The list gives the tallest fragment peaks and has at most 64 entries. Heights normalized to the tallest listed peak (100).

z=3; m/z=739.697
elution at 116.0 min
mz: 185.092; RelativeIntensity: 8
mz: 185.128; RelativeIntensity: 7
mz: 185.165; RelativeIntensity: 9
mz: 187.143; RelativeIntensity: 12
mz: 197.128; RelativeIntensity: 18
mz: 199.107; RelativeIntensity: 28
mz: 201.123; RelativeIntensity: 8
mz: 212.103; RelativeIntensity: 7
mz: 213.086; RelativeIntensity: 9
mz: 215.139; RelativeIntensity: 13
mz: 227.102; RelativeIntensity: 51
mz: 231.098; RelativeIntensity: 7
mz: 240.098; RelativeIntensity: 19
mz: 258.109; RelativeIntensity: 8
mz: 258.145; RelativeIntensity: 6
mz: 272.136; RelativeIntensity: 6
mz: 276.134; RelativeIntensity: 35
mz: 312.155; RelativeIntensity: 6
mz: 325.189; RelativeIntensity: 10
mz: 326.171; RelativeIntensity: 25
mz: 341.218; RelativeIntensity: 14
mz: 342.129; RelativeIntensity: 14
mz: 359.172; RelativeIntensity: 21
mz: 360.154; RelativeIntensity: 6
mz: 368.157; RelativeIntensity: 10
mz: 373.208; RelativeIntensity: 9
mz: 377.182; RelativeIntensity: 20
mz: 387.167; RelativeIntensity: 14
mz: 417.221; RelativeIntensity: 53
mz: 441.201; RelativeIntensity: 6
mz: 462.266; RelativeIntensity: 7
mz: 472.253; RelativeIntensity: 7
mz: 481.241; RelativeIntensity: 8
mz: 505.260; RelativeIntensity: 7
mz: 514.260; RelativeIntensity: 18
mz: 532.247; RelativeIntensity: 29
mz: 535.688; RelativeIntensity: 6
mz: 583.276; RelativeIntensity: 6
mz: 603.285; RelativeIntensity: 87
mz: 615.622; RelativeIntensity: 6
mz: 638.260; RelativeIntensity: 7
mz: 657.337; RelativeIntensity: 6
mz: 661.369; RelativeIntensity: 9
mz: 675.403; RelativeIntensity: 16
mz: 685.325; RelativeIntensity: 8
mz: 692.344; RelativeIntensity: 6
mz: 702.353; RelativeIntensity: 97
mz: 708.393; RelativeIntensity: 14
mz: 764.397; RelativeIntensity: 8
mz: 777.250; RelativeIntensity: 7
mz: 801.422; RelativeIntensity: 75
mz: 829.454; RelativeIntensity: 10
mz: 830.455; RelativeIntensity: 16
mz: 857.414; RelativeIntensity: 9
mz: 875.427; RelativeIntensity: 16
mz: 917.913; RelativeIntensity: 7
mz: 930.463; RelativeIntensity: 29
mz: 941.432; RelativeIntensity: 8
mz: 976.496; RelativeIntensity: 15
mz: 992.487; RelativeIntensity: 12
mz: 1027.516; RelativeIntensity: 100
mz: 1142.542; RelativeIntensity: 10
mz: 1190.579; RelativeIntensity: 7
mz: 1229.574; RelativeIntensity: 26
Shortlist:
1. FQTIEQQLSDPEVVADQNR (confidence 99%)
Chemical formula: C94H149N27O35
Calculated monoisotopic mass: 2216.0709 Da
Explained intensity: 76%
Backbone bonds with an ion: 12 of 18
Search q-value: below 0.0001
From protein: Peptide chain release factor 1 (prfA, Q8KG45)
Protein positions: 12-30
Precursor neutral mass: 2216.069 Da
Order not shown by the fragments: F1-Q2, I4-Q7, Q17-R19
Ions assigned: {"y9": 1027.516, "y6": 702.353, "y5": 603.285, "y7": 801.422, "y3": 417.221, "int PE": 227.102, "b2": 276.134, "y4": 532.247, "y8": 930.463, "int PE-CO": 199.107, "y11": 1229.574, "int PEV": 326.171, "b3-H2O": 359.172, "b3": 377.182, "int EQ-H2O": 240.098, "int TI-H2O": 197.128, "y9++": 514.260, "b7": 875.427, "int DPE": 342.129, "int TI": 215.139, "int TI-CO": 187.143, "y10": 1142.542, "int DP": 213.086, "b7-H2O": 857.414, "int EQ": 258.109, "int DP-CO": 185.092, "int LS": 201.123, "y6-NH3": 685.325, "b4-H2O": 472.253, "b10": 1190.579, "y9-H2O++": 505.260, "y2-NH3": 272.136, "int DPEV": 441.201, "b3-NH3": 360.154}

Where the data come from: Organism of origin: Chlorobaculum tepidum TLS. The sample: material: whole cell lysate; time: 20 hours post incubation. Digestion was done with trypsin. Fragmentation mode: HCD.